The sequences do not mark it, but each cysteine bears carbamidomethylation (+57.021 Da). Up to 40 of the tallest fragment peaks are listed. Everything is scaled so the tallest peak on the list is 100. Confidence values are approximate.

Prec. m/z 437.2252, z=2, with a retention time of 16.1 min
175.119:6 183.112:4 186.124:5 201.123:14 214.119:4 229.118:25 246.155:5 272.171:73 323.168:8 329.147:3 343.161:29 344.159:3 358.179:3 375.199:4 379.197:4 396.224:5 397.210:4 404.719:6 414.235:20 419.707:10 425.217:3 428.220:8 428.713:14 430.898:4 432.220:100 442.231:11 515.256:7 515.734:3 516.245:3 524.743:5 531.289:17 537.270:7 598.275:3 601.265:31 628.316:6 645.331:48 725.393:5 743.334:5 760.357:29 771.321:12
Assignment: LDNVGEAR
Match probability: 99%
PTMs: none; Formula: C35H60N12O14; Error: +0.7 ppm; Intensity explained: 64%; Backbone bonds with an ion: 7 of 7; Neutral mass: 872.436 Da
Identified fragments: 175.119 = y1+, 246.155 = y2+, 375.199 = y3+, 432.220 = y4+, 531.289 = y5+, 645.331 = y6+, 323.168 = y6++, 760.357 = y7+, 229.118 = b2+, 343.161 = b3+, 442.231 = b4+, 743.334 = y7-NH3+, 201.123 = a2+, 414.235 = a4+, 428.220 = precursor-H2O++, 428.713 = precursor-NH3++, 186.124 = int(NV-CO), 214.119 = int(NV), 329.147 = int(DNV)

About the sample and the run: Fragmentation by HCD. Source: synthetic peptides.